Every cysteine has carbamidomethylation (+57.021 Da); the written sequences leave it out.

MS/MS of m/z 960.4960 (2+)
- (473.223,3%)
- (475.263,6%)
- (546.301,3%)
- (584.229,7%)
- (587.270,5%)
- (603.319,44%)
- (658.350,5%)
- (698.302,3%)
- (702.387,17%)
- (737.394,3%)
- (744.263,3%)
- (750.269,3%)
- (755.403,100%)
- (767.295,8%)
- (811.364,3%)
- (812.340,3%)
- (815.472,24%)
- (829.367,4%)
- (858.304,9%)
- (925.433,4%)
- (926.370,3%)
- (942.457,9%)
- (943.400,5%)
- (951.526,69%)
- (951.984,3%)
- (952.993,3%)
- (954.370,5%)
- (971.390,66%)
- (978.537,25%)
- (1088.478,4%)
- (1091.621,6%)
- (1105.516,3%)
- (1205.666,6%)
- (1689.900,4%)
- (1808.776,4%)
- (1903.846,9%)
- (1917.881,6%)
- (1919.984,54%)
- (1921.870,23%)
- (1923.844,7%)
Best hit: ETLENQNLYLVGASNVR
Conf.: firm
Monoisotopic mass: 1918.9749 Da
Precursor mass error: +1.3 ppm
Bond coverage: 11 of 16
Protein match: Anoctamin-10 (Ano10, Q8BH79)
Measured neutral mass: 1918.977 Da
Residues the ladder does not order: E1-T2, L3-E4, S14-R17
Peak identities: b4 at 473.223, y4 at 475.263, y5 at 546.301, b5 at 587.270, y6 at 603.319, y12-H2O^2 at 658.350, b6-NH3 at 698.302, y7 at 702.387, b7-H2O at 811.364, b7-NH3 at 812.340, y8 at 815.472, b7 at 829.367, b8-NH3 at 925.433, b8 at 942.457, precursor-NH3^2 at 951.984, y9 at 978.537, b9-NH3 at 1088.478, y10 at 1091.621, b9 at 1105.516, y11 at 1205.666, y15 at 1689.900, precursor at 1919.984

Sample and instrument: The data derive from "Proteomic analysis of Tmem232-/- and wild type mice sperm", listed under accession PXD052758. Sample organism: Mus musculus. The sample: material: sperm from caudal epididymis; time: 8 weeks old; multiplexed genotypes: Tmem232 knockout and wild type. Digestion was done with trypsin. The instrument used was timsTOF Pro. Multiply charged fragments may be listed at their singly charged m/z, since the data were charge-deconvoluted.